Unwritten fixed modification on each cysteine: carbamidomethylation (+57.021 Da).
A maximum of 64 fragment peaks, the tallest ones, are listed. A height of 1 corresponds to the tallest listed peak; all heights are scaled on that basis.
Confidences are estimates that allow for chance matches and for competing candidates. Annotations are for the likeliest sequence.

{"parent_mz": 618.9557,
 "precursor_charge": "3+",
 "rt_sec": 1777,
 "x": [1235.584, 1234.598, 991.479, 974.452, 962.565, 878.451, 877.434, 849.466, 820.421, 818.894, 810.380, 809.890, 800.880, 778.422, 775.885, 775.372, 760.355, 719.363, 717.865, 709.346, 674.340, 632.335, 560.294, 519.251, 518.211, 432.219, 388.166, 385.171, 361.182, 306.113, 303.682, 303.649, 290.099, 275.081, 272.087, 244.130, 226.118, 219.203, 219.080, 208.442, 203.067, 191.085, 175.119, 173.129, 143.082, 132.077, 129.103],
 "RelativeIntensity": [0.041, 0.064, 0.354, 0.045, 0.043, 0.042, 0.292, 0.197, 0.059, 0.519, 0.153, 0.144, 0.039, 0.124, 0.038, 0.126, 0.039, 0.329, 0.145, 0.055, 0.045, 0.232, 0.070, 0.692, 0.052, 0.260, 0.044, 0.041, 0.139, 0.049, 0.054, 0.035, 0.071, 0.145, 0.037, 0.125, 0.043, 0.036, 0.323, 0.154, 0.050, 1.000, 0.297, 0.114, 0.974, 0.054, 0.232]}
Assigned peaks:
| m/z | ion |
|---|---|
| 143.08 | internal AA |
| 175.12 | y1 |
| 191.09 | a2 |
| 203.07 | internal SD |
| 219.08 | b2 |
| 244.13 | internal DK |
| 272.09 | internal SDS-H2O |
| 290.10 | internal SDS |
| 306.11 | b3 |
| 361.18 | y3 |
| 432.22 | y4 |
| 519.25 | y5 |
| 560.29 | y11^2+ |
| 632.34 | y6 |
| 674.34 | y13^2+ |
| 709.35 | y14-NH3^2+ |
| 717.87 | y14^2+ |
| 719.36 | y7 |
| 775.37 | y15^2+ |
| 809.89 | y16-H2O^2+ |
| 810.38 | y16-NH3^2+ |
| 818.89 | y16^2+ |
| 820.42 | y8 |
| 877.43 | y9 |
| 974.45 | y10-NH3 |
| 991.48 | y10 |
| 1234.60 | y12 |
Call: SMSDSLDKNGTSLSAADR (prob. 99%)
Share of listed intensity explained: 81% | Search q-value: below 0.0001 | Precursor neutral mass: 1853.845 Da | Order not shown by the fragments: S1-M2, A16-D17

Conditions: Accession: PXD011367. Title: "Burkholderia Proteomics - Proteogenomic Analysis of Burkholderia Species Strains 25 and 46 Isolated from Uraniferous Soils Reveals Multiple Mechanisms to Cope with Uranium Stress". Material from Burkholderia sp. H5.7(2011) was analysed. Sample details: strain: SRS-46; genome: SAMN08567954; material: cells; treatment: untreated (no uranium); dose: 0 µM uranium; time: 1 day; medium: 4 M medium with 0.04% yeast extract. Protease for the digest: trypsin. Data acquired on Q Exactive.